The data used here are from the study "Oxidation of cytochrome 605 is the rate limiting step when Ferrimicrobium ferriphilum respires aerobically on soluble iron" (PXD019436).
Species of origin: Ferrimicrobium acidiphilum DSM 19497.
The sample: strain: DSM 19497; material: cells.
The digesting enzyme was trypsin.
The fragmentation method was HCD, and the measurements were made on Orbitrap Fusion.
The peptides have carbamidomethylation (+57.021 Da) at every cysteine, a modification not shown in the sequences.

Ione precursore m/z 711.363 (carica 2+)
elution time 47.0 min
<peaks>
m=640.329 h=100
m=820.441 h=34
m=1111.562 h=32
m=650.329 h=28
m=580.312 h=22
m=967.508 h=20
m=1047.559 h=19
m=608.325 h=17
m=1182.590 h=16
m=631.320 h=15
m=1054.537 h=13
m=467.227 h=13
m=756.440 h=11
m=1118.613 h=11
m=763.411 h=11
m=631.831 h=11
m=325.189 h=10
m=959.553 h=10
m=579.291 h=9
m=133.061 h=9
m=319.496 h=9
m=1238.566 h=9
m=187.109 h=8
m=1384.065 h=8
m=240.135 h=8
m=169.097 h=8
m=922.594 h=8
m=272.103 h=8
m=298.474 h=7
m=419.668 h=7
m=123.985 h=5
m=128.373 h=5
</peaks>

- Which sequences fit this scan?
  AAPAGSFGIASGM[+15.9949]LR [0.99]

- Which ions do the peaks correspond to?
  579.291 -> y5; 650.329 -> y6; 763.411 -> y7; 820.441 -> y8; 967.508 -> y9; 1054.537 -> y10; 1111.562 -> y11; 1182.590 -> y12; 640.329 -> y13 2+; 240.135 -> b3; 756.440 -> y8-CH4SO; 1047.559 -> y11-CH4SO; 631.320 -> y13-H2O 2+; 169.097 -> internal AP

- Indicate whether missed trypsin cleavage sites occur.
  Count: 0.

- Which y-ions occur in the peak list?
  y5, y6, y7, y8, y9, y10, y11, y12 and y13.